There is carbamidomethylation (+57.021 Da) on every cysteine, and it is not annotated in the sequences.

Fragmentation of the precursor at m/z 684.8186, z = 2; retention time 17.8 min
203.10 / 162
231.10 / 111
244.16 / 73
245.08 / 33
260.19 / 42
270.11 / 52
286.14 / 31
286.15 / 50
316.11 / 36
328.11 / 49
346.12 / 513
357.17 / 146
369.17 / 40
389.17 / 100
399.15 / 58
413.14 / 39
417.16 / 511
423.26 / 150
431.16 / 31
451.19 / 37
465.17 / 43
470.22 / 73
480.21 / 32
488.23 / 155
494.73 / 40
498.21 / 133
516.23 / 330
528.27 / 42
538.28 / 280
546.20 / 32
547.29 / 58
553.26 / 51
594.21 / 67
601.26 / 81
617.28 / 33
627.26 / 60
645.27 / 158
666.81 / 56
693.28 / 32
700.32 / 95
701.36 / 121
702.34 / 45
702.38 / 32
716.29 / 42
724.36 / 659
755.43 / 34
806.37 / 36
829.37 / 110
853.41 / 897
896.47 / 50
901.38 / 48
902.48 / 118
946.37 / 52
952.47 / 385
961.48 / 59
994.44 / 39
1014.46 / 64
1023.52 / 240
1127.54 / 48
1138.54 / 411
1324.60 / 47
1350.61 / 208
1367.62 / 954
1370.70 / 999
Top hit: TEDAVEWDYLK 0.99
Molecular formula: C62H89N13O22
Precursor mass error: -1.4 ppm
Explained intensity: 57%
Bond coverage: 8 of 10
Source protein: Glucan 1,3-beta-glucosidase 2 (EXG2, P52911)
Position in protein: 457-467
Species: Saccharomyces cerevisiae
Matched peaks: a2 at 203.10 | b2 at 231.10 | internal ED at 245.08 | y2 at 260.19 | internal DAV at 286.14 | internal EDA at 316.11 | b3-H2O at 328.11 | b3 at 346.12 | b4-H2O at 399.15 | b4 at 417.16 | y3 at 423.26 | internal WDY at 465.17 | a5 at 488.23 | b5-H2O at 498.21 | b5 at 516.23 | y4 at 538.28 | internal EWDY at 594.21 | a6 at 617.28 | b6-H2O at 627.26 | b6 at 645.27 | y5 at 724.36 | y6 at 853.41 | b8 at 946.37 | y7 at 952.47 | y8 at 1023.52 | y9 at 1138.54
Probably mixed in: GTYKPPIDSVYEFDQYK, 3+, precursor 684.00. Ions: b5 at 547.29 | y4 at 553.26 | y5 at 700.32 | y6 at 829.37

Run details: The sample material stems from Saccharomyces cerevisiae. Recorded for this sample: strain: BY4741; material: isolated vacuoles; genotype: vps35 deletion; time: stationary phase. Digest: trypsin. Note that the instrument was timsTOF Pro.